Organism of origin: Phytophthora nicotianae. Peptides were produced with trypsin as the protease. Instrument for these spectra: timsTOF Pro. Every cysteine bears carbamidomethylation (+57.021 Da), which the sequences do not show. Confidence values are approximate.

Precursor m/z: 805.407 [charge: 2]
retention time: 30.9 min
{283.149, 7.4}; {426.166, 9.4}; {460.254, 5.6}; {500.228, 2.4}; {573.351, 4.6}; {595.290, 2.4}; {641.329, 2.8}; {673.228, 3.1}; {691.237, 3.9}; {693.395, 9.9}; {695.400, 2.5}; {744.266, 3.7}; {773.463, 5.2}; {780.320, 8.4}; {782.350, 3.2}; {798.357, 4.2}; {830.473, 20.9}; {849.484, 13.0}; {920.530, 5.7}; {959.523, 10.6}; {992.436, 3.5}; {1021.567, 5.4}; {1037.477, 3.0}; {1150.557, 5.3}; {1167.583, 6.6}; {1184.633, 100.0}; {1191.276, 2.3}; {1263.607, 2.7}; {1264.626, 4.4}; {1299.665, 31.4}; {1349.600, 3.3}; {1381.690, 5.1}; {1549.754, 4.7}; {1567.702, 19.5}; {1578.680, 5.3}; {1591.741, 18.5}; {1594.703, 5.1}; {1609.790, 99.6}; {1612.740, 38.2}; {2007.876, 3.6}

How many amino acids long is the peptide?
It contains 14 residues.

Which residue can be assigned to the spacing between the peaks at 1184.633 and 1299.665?
Here the gap is 115.032, a match for aspartate (D) with its residue mass of 115.027.

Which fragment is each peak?
460.254 is y4 | 773.463 is y7 | 830.473 is y8 | 959.523 is y9 | 1184.633 is y11 | 1299.665 is y12 | 426.166 is b3 | 780.320 is b6 | 1037.477 is b9 | 1150.557 is b10 | 1263.607 is b11 | 1167.583 is y11-NH3 | 641.329 is y12-H2O^2+ | 283.149 is a2 | 1609.790 is prec

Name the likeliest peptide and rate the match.
FYDPQEGSILLDGR (prob. 90%)
Apparently also in the isolation window: DESEETAGVSQLFAK, charge 2, m/z 805.89; its peaks: 693.395 is y6 | 849.484 is y8 | 920.530 is y9 | 1021.567 is y10